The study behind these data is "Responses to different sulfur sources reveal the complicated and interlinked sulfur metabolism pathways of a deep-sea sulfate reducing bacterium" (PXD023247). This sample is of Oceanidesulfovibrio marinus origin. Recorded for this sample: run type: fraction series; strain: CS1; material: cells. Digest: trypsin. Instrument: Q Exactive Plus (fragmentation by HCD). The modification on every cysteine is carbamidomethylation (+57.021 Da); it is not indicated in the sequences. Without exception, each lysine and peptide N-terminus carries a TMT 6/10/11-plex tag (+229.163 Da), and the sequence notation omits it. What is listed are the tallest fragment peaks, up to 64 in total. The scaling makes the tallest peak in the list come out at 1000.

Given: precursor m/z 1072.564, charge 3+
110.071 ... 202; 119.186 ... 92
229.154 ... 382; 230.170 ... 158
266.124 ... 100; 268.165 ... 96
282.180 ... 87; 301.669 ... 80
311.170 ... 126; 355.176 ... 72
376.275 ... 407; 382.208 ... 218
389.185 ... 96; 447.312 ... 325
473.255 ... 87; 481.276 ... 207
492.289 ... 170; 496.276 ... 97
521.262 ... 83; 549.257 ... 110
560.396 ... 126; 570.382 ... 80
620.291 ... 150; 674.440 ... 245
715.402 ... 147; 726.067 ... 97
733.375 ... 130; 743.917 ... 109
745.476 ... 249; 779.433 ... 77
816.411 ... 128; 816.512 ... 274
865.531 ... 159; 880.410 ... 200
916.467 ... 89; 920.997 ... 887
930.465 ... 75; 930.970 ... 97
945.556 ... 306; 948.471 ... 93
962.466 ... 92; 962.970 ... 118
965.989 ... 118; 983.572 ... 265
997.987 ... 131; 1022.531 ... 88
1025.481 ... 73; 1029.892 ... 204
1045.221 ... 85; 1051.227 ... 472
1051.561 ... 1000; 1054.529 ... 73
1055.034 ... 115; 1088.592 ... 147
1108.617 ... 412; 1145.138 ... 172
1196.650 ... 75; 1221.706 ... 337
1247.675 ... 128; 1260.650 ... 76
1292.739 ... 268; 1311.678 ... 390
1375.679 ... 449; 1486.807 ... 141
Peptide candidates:
* NEM[Oxidation]M[Oxidation]LPAVLDPWAGHALYEAANLAK - almost certain, 98%
Mods: oxidation on M3 and oxidation on M4
Elemental formula: C139[13C]8H229N33[15N]2O41S2
Matched intensity: 71%
Bonds covered: 18 of 24
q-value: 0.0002
Protein: Electron transfer flavoprotein subunit beta (DQK91_00990, A0A6P1ZL71)
Protein positions: 32-56
Protein's organism: Oceanidesulfovibrio marinus
Stretches of unproven order: N1-E2, M4-L5, P6-L9, P11-W12
Assigned peaks:
110.071 ... 202 immonium H; 119.186 ... 92 ?
229.154 ... 382 ?; 230.170 ... 158 whole tag
266.124 ... 100 internal-AGH; 268.165 ... 96 internal-PAV
282.180 ... 87 internal-LPA; 301.669 ... 80 ?
311.170 ... 126 ?; 355.176 ... 72 internal-PWA
376.275 ... 407 y1; 382.208 ... 218 ?
389.185 ... 96 ?; 447.312 ... 325 y2
473.255 ... 87 b2; 481.276 ... 207 ?
492.289 ... 170 ?; 496.276 ... 97 internal-PAVLD
521.262 ... 83 ?; 549.257 ... 110 internal-PWAGH
560.396 ... 126 y3; 570.382 ... 80 ?
620.291 ... 150 b3; 674.440 ... 245 y4
715.402 ... 147 y11++; 726.067 ... 97 ?
733.375 ... 130 ?; 743.917 ... 109 y12++
745.476 ... 249 y5; 779.433 ... 77 y13++
816.411 ... 128 b5-CH4SO; 816.512 ... 274 y6
865.531 ... 159 ?; 880.410 ... 200 b5
916.467 ... 89 ?; 920.997 ... 887 y15++
930.465 ... 75 ?; 930.970 ... 97 ?
945.556 ... 306 y7; 948.471 ... 93 ?
962.466 ... 92 b15++; 962.970 ... 118 b15++ M+1
965.989 ... 118 ?; 983.572 ... 265 ?
997.987 ... 131 b16++; 1022.531 ... 88 ?
1025.481 ... 73 ?; 1029.892 ... 204 ?
1045.221 ... 85 ?; 1051.227 ... 472 p-CH4SO+++
1051.561 ... 1000 p-CH4SO+++ M+1; 1054.529 ... 73 b17++
1055.034 ... 115 b17++ M+1; 1088.592 ... 147 ?
1108.617 ... 412 y8; 1145.138 ... 172 ?
1196.650 ... 75 b9-CH4SO; 1221.706 ... 337 y9
1247.675 ... 128 ?; 1260.650 ... 76 b9
1292.739 ... 268 y10; 1311.678 ... 390 b10-CH4SO
1375.679 ... 449 b10; 1486.807 ... 141 y12